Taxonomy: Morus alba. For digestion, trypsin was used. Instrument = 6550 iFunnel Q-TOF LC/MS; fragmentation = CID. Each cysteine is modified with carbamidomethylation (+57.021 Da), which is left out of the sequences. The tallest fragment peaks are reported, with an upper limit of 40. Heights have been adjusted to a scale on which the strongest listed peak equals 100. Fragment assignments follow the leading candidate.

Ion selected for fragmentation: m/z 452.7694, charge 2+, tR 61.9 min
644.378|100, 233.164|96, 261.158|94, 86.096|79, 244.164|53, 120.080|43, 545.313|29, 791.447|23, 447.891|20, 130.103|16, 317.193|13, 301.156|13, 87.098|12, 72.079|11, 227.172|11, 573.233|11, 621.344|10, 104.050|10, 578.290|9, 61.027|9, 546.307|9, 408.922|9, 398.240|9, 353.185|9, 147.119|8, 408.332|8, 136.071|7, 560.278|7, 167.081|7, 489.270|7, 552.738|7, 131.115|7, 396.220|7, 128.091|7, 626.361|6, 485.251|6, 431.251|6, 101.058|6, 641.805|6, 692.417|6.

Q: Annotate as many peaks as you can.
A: y2 (244.164), y5 (545.313), y6 (644.378), y7 (791.447), y7++ (396.220), b2 (261.158), a2 (233.164), imm. V (72.079), imm. L/I (86.096), imm. F (120.080)

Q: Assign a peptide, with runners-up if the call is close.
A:
#1 LFVGMLPK - 90%